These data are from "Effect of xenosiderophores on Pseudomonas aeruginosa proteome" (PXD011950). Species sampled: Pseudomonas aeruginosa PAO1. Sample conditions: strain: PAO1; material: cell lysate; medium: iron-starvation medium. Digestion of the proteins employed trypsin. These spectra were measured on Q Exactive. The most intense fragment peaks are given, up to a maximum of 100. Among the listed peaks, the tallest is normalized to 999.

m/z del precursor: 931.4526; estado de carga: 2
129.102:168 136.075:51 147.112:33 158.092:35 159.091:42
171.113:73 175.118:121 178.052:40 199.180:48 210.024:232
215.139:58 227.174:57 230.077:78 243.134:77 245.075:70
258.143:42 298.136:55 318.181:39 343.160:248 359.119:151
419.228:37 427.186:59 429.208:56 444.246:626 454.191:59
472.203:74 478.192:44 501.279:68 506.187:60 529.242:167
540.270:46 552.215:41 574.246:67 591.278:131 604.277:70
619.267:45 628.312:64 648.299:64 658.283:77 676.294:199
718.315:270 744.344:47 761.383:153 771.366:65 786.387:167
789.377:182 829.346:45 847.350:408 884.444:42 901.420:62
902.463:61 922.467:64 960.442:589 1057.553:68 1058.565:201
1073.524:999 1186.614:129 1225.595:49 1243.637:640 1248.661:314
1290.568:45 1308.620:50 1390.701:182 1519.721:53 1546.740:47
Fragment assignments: 147.112 (y1), 444.246 (y4), 604.277 (y5), 718.315 (y6), 847.350 (y7), 960.442 (y8), 1073.524 (y9), 1186.614 (y10), 1243.637 (y11), 1390.701 (y12), 1519.721 (y13), 171.113 (b2), 343.160 (b4), 472.203 (b5), 619.267 (b6), 676.294 (b7), 789.377 (b8), 902.463 (b9), 129.102 (y1-H2O), 258.143 (y2-H2O), 829.346 (y7-H2O), 454.191 (b5-H2O), 658.283 (b7-H2O), 771.366 (b8-H2O), 884.444 (b9-H2O), 591.278 (a6), 648.299 (a7), 761.383 (a8), 199.180 (IL-CO internal), 215.139 (LE-CO internal), 227.174 (IL internal), 230.077 (GGD internal), 243.134 (LE internal), 245.075 (DE internal), 318.181 (FGI internal), 359.119 (GGDE internal)
Likeliest peptide: LGGDEFGILLENC(cam)PAEK 99%
PTMs: carbamidomethylation on C13
Elemental formula: C81H128N20O28S
Calculated monoisotopic mass: 1860.8928 Da
Source protein: EAL domain-containing protein (PA0861, Q9I580)
Residues whose order the peaks leave open: L1-G2, G3-D4, P14-E16